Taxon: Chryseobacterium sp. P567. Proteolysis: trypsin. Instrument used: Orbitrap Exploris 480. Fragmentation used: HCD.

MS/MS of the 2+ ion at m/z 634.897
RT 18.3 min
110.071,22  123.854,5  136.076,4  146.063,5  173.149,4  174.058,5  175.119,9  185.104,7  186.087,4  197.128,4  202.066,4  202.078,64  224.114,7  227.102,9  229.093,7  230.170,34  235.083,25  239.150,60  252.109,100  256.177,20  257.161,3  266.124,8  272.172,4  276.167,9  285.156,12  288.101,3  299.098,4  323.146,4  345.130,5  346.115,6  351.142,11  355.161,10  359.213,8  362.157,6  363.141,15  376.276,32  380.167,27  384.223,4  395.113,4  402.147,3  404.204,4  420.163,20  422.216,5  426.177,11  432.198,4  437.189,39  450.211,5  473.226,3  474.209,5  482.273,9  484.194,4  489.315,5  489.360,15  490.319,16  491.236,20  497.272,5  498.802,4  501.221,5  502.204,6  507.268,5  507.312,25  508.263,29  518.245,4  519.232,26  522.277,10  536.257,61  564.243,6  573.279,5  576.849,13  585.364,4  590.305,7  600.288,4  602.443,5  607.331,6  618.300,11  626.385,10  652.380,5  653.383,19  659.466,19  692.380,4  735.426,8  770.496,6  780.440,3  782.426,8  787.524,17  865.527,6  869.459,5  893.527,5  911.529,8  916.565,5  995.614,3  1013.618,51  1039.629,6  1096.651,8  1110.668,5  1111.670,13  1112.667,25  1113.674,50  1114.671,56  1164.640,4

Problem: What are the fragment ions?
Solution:
y1 +K(+229.16)	376.276
y2 +L	489.360
y3 +L	602.443
y4 +G	659.466
y5 +Q	787.524
y6 +E	916.565
y7 +P	1013.618
y7++	507.312
y8++ +R	585.364
b2 +VR	256.177
b4 +PE	482.273
b7 +QGL	780.440
b8 +L	893.527
y5-NH3	770.496
y7-H2O	995.614
y7-NH3++	498.802
y8-NH3++	576.849
b2-NH3	239.150
a8	865.527
precursor-NH3++	626.385
internal PEQ	355.161
whole tag	230.170

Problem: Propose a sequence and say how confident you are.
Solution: VRPEQGLLK(+229.16), very high